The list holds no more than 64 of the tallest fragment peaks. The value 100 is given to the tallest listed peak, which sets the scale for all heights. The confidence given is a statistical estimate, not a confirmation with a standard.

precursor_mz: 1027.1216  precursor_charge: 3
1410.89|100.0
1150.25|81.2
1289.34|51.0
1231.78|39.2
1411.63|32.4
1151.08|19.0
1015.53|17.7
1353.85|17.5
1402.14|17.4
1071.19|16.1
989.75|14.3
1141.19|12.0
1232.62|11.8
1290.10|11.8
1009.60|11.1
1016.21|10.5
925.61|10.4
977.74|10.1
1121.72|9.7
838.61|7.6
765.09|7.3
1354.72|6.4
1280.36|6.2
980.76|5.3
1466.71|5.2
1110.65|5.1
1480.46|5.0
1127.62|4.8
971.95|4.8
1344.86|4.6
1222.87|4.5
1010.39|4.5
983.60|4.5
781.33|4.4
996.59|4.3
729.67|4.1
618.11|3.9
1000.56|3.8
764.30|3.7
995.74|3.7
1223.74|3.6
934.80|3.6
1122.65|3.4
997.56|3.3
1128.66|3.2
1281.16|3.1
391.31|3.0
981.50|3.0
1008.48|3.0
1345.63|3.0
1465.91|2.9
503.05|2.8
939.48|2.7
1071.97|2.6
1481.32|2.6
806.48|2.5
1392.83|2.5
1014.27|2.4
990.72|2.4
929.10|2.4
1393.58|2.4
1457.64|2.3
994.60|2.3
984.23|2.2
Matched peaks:
y3 +PFK	391.31
y7	806.48
y10 +YGT	1127.62
y16 2+	925.61
y17 2+ +Q	989.75
y18 2+ +Y	1071.19
y19 2+ +T	1121.72
y20 2+ +G	1150.25
y21 2+ +Y	1231.78
y22 2+ +D	1289.34
y23 2+ +E	1353.85
y24 2+ +N	1410.89
b4	503.05
b5 +D	618.11
b6 +Y	781.33
b8 +GT	939.48
b24 2+	1393.58
y10-NH3	1110.65
y20-H2O 2+	1141.19
b6-NH3	764.30
y10 isotope	1128.66
Top candidate: MQNEDYGTYQC[Carbamidomethyl]FATNEYGTSLSKPFK (0.99)
Mods: carbamidomethylation on C11
Elemental formula: C135H195N33O46S2
Mass error: +1.8 ppm
Bonds covered: 13 of 25
Order not fixed by the main ion series: M1-Q2, C11-E16, Y17-T19, S20-K23, F25-K26

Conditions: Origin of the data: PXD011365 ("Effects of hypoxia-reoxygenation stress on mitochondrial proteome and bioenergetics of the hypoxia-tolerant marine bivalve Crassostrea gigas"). The sample derives from Magallana gigas. The sample: material: gill mitochondria; extract: phosphoprotein-enriched mitochondrial proteins. Cleavage enzyme: trypsin. Fragment tolerance: 0.5 m/z.